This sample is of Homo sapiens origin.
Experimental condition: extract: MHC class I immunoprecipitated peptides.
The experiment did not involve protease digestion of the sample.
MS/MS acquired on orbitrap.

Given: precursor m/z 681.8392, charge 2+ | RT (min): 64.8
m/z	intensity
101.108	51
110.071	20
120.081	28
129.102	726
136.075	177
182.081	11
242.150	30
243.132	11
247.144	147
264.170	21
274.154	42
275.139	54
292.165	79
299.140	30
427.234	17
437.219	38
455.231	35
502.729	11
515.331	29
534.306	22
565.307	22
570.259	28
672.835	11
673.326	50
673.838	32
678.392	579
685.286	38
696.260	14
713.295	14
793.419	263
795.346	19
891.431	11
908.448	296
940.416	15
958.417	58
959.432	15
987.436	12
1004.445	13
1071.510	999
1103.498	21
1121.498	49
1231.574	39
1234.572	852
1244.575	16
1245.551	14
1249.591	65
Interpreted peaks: y4 (515.331), y5 (678.392), y6 (793.419), y7 (908.448), y8 (1071.510), y9 (1234.572), b2 (292.165), b3 (455.231), b4 (570.259), b5 (685.286), b7 (1004.445), b7^2 (502.729), b9 (1231.574), y2-18 (242.150), y2-17 (243.132), b2-18 (274.154), b2-17 (275.139), b3-18 (437.219), a1 (101.108), a2 (264.170), a3 (427.234), precursor-18^2 (672.835), precursor-17^2 (673.326), immonium Y (136.075)
Sequences that fit:
#1 KYYDDYRVQL	almost certain, 99%
Modified residues: none
Formula: C63H91N15O19
Theoretical neutral mass: 1361.6616 Da
Mass error: +1.7 ppm
Bonds covered: 8 of 9
Protein match: Centrosomal protein of 95 kDa (CEP95, Q96GE4)
Position in protein: 668-677
Taxon: Homo sapiens
Neutral mass: 1361.664 Da
Residues whose order the peaks leave open: V8-Q9